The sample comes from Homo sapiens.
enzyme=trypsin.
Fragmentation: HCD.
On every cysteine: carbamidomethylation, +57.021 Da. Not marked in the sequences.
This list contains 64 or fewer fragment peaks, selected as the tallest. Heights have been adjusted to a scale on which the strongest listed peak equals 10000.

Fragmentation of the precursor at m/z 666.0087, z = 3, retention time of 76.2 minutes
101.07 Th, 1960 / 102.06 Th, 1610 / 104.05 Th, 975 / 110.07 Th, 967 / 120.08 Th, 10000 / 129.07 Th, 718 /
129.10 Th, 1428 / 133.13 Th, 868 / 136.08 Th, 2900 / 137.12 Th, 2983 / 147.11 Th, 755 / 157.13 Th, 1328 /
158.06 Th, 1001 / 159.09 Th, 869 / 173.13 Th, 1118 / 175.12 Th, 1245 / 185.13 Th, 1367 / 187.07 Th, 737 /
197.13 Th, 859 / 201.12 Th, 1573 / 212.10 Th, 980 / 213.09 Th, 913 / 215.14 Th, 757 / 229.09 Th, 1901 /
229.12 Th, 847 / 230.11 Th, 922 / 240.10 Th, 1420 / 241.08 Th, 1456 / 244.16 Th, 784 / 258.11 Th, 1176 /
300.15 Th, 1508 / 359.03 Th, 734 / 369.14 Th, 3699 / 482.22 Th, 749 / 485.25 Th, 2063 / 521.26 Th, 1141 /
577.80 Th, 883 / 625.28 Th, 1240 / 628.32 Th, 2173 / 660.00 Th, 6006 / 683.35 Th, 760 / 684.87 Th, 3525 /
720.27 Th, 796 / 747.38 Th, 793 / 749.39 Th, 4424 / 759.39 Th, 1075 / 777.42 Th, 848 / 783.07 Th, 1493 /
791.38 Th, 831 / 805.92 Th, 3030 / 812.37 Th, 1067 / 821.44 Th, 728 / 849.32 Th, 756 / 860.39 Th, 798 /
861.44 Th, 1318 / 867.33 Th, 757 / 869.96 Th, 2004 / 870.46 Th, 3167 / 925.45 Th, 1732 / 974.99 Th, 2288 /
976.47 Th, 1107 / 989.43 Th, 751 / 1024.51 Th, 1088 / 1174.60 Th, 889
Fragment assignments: 175.12: y1, 485.25: y3, 521.26: y8^2+, 577.80: y9^2+, 628.32: y10^2+, 684.87: y11^2+, 749.39: y12^2+, 805.92: y13^2+, 869.96: y14^2+, 258.11: b2, 861.44: y14-NH3^2+, 240.10: b2-H2O, 241.08: b2-NH3, 369.14: b3-NH3, 482.22: b4-NH3, 747.38: b13-H2O^2+, 101.07: a1, 230.11: a2, 660.00: p-H2O^3+, 197.13: internal LT-H2O, 201.12: internal VE-CO, 215.14: internal LT, 229.12: internal VE, 102.06: immonium E, 120.08: immonium F, 136.08: immonium Y, 870.46: y14^2+ 13C
First choice: QEQLELTLGRVEDFYR - 0.99
Monoisotopic mass: 1995.0062 Da
Intensity explained: 60%
From protein: Microtubule-actin cross-linking factor 1, isoforms 1/2/3/4/5 (MACF1, Q9UPN3)
Residues: 5225-5240
Order not fixed by the main ion series: Q1-E2, G9-D13, F14-Y15